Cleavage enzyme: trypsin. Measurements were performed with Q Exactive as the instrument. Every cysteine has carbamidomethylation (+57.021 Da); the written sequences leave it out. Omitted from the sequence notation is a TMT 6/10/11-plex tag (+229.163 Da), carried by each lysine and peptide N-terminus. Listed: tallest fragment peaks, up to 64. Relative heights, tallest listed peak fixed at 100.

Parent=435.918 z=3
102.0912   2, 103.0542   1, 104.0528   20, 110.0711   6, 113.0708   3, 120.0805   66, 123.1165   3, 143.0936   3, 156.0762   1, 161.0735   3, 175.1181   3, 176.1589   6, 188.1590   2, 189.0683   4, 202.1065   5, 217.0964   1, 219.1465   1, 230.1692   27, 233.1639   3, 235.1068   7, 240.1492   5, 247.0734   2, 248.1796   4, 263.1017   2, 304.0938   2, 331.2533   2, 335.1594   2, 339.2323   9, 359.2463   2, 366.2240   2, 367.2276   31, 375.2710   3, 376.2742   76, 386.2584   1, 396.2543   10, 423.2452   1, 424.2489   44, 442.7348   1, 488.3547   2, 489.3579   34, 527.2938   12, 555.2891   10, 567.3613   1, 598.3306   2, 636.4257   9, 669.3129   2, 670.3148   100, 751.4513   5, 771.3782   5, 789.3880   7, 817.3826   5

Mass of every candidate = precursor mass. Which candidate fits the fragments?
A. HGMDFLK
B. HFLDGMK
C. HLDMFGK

Chosen: A (HGMDFLK).

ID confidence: firm
Assigned peaks: [(104.05, "immonium M"), (110.07, "immonium H"), (120.08, "immonium F"), (161.07, "internal GM-CO"), (189.07, "internal GM"), (230.17, "tag ion"), (235.11, "internal DF-CO"), (247.07, "internal MD"), (263.10, "internal DF"), (304.09, "internal GMD"), (339.23, "a1"), (359.25, "y1-NH3"), (367.23, "b1"), (376.27, "y1"), (396.25, "a2"), (424.25, "b2"), (489.36, "y2"), (527.29, "a3"), (555.29, "b3"), (636.43, "y3"), (670.31, "b4"), (751.45, "y4"), (789.39, "a5"), (817.38, "b5")]